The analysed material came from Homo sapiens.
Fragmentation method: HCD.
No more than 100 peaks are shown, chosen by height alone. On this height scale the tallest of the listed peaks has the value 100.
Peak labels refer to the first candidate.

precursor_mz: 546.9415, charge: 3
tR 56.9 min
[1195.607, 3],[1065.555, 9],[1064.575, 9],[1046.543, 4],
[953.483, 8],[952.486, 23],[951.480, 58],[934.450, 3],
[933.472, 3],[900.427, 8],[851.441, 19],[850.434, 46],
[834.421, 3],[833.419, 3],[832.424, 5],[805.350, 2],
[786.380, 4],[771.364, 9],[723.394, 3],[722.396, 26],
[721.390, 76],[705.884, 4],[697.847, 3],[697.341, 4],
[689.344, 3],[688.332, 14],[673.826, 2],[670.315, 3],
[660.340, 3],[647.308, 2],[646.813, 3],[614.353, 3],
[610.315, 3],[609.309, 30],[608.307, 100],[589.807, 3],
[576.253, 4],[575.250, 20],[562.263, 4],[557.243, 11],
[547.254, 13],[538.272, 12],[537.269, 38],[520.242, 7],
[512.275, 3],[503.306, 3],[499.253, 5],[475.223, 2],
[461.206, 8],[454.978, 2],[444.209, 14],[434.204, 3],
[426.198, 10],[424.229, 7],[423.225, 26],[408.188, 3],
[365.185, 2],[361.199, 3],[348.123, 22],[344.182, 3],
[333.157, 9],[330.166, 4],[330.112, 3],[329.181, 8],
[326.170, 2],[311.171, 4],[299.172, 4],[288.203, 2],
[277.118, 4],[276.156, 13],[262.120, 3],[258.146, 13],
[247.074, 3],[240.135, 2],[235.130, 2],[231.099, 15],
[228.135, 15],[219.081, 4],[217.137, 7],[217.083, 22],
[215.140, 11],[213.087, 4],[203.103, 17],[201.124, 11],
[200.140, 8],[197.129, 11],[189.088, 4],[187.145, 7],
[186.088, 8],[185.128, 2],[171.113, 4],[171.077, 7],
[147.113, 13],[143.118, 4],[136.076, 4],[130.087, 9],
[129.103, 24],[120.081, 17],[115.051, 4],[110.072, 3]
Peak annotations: 115.05 (b2), 120.08 (imm(F)), 129.10 (y1-H2O), 130.09 (y1-NH3), 143.12 (GI-CO internal), 147.11 (y1), 171.11 (GI internal), 185.13 (LA internal), 186.09 (AN internal), 187.15 (IT-CO internal), 189.09 (TD-CO internal), 197.13 (IT-H2O internal), 200.14 (a3), 203.10 (TE-CO internal), 213.09 (TE-H2O internal), 215.14 (IT internal), 217.08 (TD internal), 219.08 (DM-CO internal), 228.14 (b3), 231.10 (TE internal), 247.07 (DM internal), 258.15 (y2-H2O), 262.12 (NF internal), 276.16 (y2), 277.12 (FE internal), 299.17 (LAN internal), 311.17 (b4-H2O), 326.17 (LTE-H2O internal), 329.18 (b4), 330.11 (TDM-H2O internal), 330.17 (ITD internal), 333.16 (ANF internal), 344.18 (LTE internal), 348.12 (TDM internal), 361.20 (y6++), 423.23 (y3), 424.23 (y3 iso1), 426.20 (b5-H2O), 444.21 (b5), 461.21 (ITDM internal), 475.22 (MLTE internal), 520.24 (y4-NH3), 537.27 (y4), 538.27 (y4 iso1), 547.25 (a6), 557.24 (b6-H2O), 575.25 (b6), 576.25 (b6 iso1), 608.31 (y5), 609.31 (y5 iso1), 610.32 (y5 iso2), 646.81 (y11-H2O++), 660.34 (a7), 688.33 (b7), 697.34 (y12-H2O++), 697.85 (y12-H2O++ iso1), 721.39 (y6), 722.40 (y6 iso1), 723.39 (y6 iso2), 832.42 (y7-H2O), 850.43 (y7), 851.44 (y7 iso1), 933.47 (y8-H2O), 934.45 (y8-NH3), 951.48 (y8), 952.49 (y8 iso1), 953.48 (y8 iso2), 1064.58 (y9), 1195.61 (y10)
Best hit: GGITDMLTELANFEK
How sure: confident
Explained intensity: 88%; Observed mass: 1637.803 Da; Order taken from the database: none